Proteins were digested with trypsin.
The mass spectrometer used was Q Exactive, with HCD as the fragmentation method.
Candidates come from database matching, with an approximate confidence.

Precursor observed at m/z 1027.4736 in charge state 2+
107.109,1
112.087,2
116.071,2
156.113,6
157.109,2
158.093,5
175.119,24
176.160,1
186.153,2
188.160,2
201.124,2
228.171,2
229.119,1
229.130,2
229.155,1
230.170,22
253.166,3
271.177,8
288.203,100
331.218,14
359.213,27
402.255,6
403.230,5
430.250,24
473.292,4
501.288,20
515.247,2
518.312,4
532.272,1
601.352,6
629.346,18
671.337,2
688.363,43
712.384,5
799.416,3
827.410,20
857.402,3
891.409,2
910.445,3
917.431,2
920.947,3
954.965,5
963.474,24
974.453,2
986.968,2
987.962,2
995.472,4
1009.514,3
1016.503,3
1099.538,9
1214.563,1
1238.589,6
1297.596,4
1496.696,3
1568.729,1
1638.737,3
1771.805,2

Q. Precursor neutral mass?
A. M = (m/z − 1.00728) × 2 = 2052.933 Da.

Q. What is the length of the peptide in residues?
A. Its length is 16 residues.

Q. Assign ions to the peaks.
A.
288.203 y2
688.363 y6
359.213 b1
175.119 y1
430.250 b2
230.170 whole tag
501.288 b3
827.410 b6-64
629.346 b4
331.218 a1
1099.538 y10-64
271.177 y2-17
601.352 a4
402.255 a2
712.384 b5-64
158.093 y1-17
403.230 y3
995.472 precursor-64^2
473.292 a3
1016.503 y9
515.247 y4-17
112.087 imm(R-17)
201.124 int(VE-28)
891.409 b6
917.431 y8
671.337 y6-17
157.109 y1-18
532.272 y4
229.119 int(VE)
1214.563 y11-64

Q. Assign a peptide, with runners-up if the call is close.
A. [+229.1629]-EAAQM[+15.9949]DM[+15.9949]VNDGVEDLR
Chance of being right: 99%

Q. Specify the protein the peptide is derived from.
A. Glutathione S-transferase P 1 (Gstp1, P19157), residues 86 to 101.

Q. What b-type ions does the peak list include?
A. b1, b2, b3, b4 and b6.